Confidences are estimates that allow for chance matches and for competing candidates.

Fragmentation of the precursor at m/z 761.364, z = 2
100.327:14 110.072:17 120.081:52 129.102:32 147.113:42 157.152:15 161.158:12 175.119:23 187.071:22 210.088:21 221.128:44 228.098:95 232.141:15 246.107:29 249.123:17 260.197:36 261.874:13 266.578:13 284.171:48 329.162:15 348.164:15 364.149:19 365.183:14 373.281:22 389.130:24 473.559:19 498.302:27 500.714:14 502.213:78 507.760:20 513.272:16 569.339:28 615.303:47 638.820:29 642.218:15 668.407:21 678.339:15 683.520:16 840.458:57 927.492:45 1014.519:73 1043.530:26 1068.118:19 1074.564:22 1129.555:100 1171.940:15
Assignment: GSTFDSSGDVATLHK - 0.99
PTMs: none
Formula: C64H100N18O25
Monoisotopic mass: 1520.7107 Da
Bond coverage: 10 of 14
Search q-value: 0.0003
Measured neutral mass: 1520.713 Da
Order not shown by the fragments: G1-T3, G8-D9, T12-L13
Fragment assignments:
100.327 14 unassigned
110.072 17 imm H
120.081 52 imm F
129.102 32 y1-H2O
147.113 42 y1
157.152 15 unassigned
161.158 12 unassigned
175.119 23 unassigned
187.071 22 unassigned
210.088 21 unassigned
221.128 44 int. TF-CO
228.098 95 b3-H2O
232.141 15 unassigned
246.107 29 b3
249.123 17 int. TF
260.197 36 unassigned
261.874 13 unassigned
266.578 13 unassigned
284.171 48 y2
329.162 15 unassigned
348.164 15 unassigned
364.149 19 int. TFD
365.183 14 unassigned
373.281 22 unassigned
389.130 24 unassigned
473.559 19 unassigned
498.302 27 y4
500.714 14 unassigned
502.213 78 unassigned
507.760 20 y10++
513.272 16 unassigned
569.339 28 y5
615.303 47 unassigned
638.820 29 y12++
642.218 15 unassigned
668.407 21 y6
678.339 15 unassigned
683.520 16 unassigned
840.458 57 y8
927.492 45 y9
1014.519 73 y10
1043.530 26 unassigned
1068.118 19 unassigned
1074.564 22 unassigned
1129.555 100 y11
1171.940 15 unassigned

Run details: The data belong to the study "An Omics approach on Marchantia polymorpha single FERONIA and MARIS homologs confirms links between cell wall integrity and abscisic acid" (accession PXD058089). Organism(s): Marchantia polymorpha. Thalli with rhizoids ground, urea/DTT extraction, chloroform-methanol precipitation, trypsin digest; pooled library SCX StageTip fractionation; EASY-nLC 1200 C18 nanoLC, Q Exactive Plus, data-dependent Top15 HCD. Experimental condition: run type: fraction series; material: thallus with rhizoids; pooled conditions: Tak-1, Tak-2, Mpfer-1, Mpmri-1; extract: strong cation exchange fractionation; fraction: SCX fraction 6. Protease: trypsin. The spectra come from Q Exactive Plus, and fragmentation was by HCD.